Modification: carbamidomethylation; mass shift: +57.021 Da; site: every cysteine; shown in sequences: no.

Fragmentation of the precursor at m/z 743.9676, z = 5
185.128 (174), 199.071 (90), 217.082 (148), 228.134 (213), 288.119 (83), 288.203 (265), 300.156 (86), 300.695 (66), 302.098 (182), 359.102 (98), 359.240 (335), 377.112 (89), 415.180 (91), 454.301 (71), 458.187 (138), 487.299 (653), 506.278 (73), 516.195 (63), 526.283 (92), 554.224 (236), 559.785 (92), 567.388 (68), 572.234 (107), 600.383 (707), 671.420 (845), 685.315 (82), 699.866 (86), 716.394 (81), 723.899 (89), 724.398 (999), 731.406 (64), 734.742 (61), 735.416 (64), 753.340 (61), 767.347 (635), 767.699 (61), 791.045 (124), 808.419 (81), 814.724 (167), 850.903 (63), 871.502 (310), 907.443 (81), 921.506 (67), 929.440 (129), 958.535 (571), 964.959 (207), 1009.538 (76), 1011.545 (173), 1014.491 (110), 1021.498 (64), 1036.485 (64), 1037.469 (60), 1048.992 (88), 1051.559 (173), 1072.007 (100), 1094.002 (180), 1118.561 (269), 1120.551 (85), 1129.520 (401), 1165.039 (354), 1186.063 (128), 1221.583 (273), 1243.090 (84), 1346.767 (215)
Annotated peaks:
- y2+ +IR, 288.203
- y3+ +A, 359.240
- y4+ +Q, 487.299
- y5+ +L, 600.383
- y5++, 300.695
- y6+ +A, 671.420
- y8+ +EA, 871.502
- y9+ +S, 958.535
- y10+ +C, 1118.561
- y10++, 559.785
- b2+ +[Carbamyl]-LA, 228.134
- b4+ +DD, 458.187
- b24++, 1243.090
- b20-H2O++, 1048.992
- internal LA, 185.128
- internal SE-H2O, 199.071
- internal SE, 217.082
- internal SEA, 288.119
- internal ADL, 300.156
- internal ADD, 302.098
- internal CSE-H2O, 359.102
- internal CSE, 377.112
Peptide call: [Carbamyl]-LADDVDLEQVANETHGHVGADLAALCSEAALQAIR
Estimated confidence: high, 90%
Could also be: none found
PTMs: carbamylation on the N-terminus
Formula: C155H251N47O57S
Intensity explained: 46%
Species: Homo sapiens
Order taken from the database: L1-A2, V5-A24, E28-A29, I34-R35

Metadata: This sample is of Homo sapiens origin. Digestion enzyme: trypsin. Peptides were fragmented with HCD.